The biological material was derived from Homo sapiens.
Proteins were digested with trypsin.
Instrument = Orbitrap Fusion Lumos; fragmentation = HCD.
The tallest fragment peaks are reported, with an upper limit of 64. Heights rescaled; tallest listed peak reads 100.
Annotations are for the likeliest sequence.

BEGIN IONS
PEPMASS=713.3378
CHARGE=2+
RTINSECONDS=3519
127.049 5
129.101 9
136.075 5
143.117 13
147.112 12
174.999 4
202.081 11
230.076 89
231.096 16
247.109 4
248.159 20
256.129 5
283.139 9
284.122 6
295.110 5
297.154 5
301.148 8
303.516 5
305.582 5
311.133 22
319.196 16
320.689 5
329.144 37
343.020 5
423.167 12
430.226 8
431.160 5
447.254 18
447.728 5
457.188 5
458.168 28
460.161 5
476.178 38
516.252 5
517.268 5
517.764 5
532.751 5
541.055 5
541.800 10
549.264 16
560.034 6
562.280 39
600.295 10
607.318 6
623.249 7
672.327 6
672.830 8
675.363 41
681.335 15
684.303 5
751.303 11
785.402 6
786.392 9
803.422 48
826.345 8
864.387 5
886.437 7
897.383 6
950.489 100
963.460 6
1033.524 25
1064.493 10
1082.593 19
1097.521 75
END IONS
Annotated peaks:
ion	m/z
y1 +K	147.112
y2 +T	248.159
y3 +A	319.196
y4 +Q	447.254
y5 +D	562.280
y6 +I	675.363
y7 +Q	803.422
y8 +F	950.489
y9 +M[Oxidation]	1097.521
y9(2+)	549.264
b2 +[Carbamidomethyl]-DG	230.076
b3 +V	329.144
b4 +M[Oxidation]	476.178
b5 +F	623.249
b6 +Q	751.303
b7 +I	864.387
y1-H2O	129.101
y4-NH3	430.226
y7-NH3	786.392
y9-CH4SO	1033.524
y9-CH4SO(2+)	517.268
b3-H2O	311.133
b4-H2O	458.168
a2	202.081
a3	301.148
p-CH4SO(2+)	681.335
internal-VM[Oxidation]	247.109
internal-M[Oxidation]F	295.110
internal-M[Oxidation]FQ	423.167
y9-CH4SO(2+) 13C	517.764
Interpretation: [Carbamidomethyl]-DGVM[Oxidation]FQIDQATK [uncertain, 60%] / D[Carbamidomethyl]GVM[Oxidation]FQIDQATK [outside chance, 10%]
The fragments leave the site open.
Precursor neutral mass: 1424.661 Da